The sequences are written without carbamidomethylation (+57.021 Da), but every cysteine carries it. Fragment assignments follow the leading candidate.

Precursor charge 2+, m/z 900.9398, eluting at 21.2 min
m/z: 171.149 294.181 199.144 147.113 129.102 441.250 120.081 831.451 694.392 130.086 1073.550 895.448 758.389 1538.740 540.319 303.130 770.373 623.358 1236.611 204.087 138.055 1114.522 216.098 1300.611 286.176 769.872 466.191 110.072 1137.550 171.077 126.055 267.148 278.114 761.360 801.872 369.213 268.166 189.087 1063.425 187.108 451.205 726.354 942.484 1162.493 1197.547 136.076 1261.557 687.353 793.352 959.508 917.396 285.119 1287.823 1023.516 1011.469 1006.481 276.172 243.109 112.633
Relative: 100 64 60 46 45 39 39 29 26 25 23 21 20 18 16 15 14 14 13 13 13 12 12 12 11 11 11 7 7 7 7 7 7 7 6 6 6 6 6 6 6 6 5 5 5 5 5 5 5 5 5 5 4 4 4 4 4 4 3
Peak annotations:
* 171.149 = a2
* 294.181 = y2
* 199.144 = b2
* 147.113 = y1
* 129.102 = y1-H2O
* 441.250 = y3
* 120.081 = imm F
* 831.451 = y7-CH4SO
* 694.392 = y6-CH4SO
* 130.086 = y1-NH3
* 1073.550 = y9-CH4SO
* 895.448 = y7
* 758.389 = y6
* 1538.740 = y13-CH4SO
* 540.319 = y4
* 303.130 = int(STN)
* 770.373 = y13-CH4SO^2 M+1
* 623.358 = y5-CH4SO
* 1236.611 = y10-CH4SO
* 1114.522 = b10
* 216.098 = int(TN)
* 1300.611 = y10
* 286.176 = b3
* 769.872 = y13-CH4SO^2
* 466.191 = int(STNY)
* 110.072 = imm H
* 1137.550 = y9
* 171.077 = int(ST-H2O)
* 278.114 = int(NY)
* 801.872 = y13^2
* 369.213 = b4-H2O
* 268.166 = b3-H2O
* 189.087 = int(ST)
* 187.108 = int(VS)
* 451.205 = int(NQHA)
* 136.076 = imm Y
* 1261.557 = b11
* 687.353 = y5
* 793.352 = y13-NH3^2
* 959.508 = y8-CH4SO
* 285.119 = int(STN-H2O)
* 1023.516 = y8
* 1006.481 = y8-NH3
* 276.172 = y2-H2O
* 243.109 = int(NQ)
Leading candidate: VVSTNYNQHAM(+15.99)VFFK, probability 99%
Elemental formula: C82H121N21O23S; Monoisotopic mass: 1799.8665 Da; Error: -0.8 ppm; Intensity explained: 90%; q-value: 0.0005; Protein: Neutrophil gelatinase-associated lipocalin (LCN2, P80188); Location: 130-144; Protein's organism: Homo sapiens; Precursor neutral mass: 1799.865 Da

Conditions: Source organism: Homo sapiens. Conditions of this sample: material: sputum. Protease used: trypsin. Spectra from Q Exactive HF.